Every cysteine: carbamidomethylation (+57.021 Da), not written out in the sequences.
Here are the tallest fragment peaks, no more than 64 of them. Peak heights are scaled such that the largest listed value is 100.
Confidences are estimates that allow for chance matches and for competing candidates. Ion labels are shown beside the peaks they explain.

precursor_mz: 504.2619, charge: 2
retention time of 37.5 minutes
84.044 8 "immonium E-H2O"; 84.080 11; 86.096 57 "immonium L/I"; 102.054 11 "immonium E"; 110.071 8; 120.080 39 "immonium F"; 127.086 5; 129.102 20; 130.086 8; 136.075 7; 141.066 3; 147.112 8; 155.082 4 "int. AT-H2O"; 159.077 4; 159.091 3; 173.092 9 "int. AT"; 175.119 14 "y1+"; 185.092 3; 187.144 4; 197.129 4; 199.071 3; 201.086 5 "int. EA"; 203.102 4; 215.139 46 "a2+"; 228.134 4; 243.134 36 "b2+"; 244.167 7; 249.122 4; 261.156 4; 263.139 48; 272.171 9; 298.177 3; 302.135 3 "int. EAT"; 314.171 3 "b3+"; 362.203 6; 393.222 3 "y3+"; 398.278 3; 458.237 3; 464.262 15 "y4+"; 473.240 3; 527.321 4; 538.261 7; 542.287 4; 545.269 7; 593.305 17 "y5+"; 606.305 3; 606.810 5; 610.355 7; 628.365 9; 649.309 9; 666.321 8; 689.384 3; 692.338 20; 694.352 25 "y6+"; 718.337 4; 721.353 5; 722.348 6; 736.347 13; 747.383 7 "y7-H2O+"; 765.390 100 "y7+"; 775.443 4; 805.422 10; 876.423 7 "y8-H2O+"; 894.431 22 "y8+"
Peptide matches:
- LEATEAFAR (0.99)
Modified residues: none; Elemental formula: C44H70N12O15; Bond coverage: 7 of 8; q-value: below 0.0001; Protein: Uncharacterized protein (TGME49_264720, S8EWG7); Species: Toxoplasma gondii; Precursor neutral mass: 1006.509 Da; Order not fixed by the main ion series: F7-A8

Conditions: Derived from Toxoplasma gondii ME49. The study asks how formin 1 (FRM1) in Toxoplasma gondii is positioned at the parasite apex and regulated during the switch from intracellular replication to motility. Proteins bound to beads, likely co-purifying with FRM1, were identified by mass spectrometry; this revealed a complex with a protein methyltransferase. Experimental condition: strain: ME49; extract: in-gel tryptic digest. The protease used was trypsin. Source instrument: Orbitrap Eclipse.